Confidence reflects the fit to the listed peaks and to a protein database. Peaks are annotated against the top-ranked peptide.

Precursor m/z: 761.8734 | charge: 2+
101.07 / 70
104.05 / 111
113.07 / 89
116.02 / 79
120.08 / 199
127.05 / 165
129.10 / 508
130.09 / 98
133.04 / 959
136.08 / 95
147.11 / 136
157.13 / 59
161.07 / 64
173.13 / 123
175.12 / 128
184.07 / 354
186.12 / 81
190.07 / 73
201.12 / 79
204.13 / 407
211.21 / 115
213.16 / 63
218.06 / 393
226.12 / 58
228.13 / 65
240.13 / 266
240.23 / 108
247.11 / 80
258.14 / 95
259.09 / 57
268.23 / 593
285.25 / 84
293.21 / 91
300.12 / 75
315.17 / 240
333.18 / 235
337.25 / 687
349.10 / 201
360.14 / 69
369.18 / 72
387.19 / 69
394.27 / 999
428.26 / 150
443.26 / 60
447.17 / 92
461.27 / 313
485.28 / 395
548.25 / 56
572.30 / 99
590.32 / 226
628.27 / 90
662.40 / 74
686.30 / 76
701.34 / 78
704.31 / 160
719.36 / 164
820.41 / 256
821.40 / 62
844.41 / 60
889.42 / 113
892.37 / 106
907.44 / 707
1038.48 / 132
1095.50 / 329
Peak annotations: 147.11 [y1+ +K], 204.13 [y2+ +G], 333.18 [y3+ +E], 461.27 [y4+ +K], 590.32 [y5+ +E], 719.36 [y6+ +E], 820.41 [y7+ +T], 907.44 [y8+ +S], 1038.48 [y9+ +M], 1095.50 [y10+ +G], 548.25 [y10++], 628.27 [y11++ +C(cam)], 268.23 [b1+ +(myr)-G], 428.26 [b2+ +C(cam)], 485.28 [b3+ +G], 129.10 [y1-H2O+], 130.09 [y1-NH3+], 186.12 [y2-H2O+], 315.17 [y3-H2O+], 443.26 [y4-H2O+], 572.30 [y5-H2O+], 889.42 [y8-H2O+], 240.23 [a1+], 190.07 [int. C(cam)G-CO], 218.06 [int. C(cam)G], 240.13 [int. EK-H2O], 258.14 [int. EK], 259.09 [int. EE], 349.10 [int. C(cam)GM], 360.14 [int. TEE], 369.18 [int. EEK-H2O], 387.19 [int. EEK], 447.17 [int. STEE], 104.05 [immonium M], 133.04 [immonium C(cam)]
Ranked matches: {"(myr)-GC(cam)GMSTEEKEGK": 0.90}
Molecular formula: C64H111N15O23S2 | Calculated monoisotopic mass: 1521.7419 Da | Share of listed intensity explained: 64% | Cleavages seen: 11 of 11 | Residues whose order the peaks leave open: none

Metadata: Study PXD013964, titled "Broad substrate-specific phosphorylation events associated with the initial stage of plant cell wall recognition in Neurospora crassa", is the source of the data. Origin (species): Neurospora crassa. Recorded for this sample: strain: FGSC 2489; genotype: wild type; medium: Vogel's salts, pre-grown on 2% sucrose; treatment: D-xylose; dose: 2 mM; time: 2 minute. Enzymatic digestion was performed using trypsin. The instrument was Q Exactive.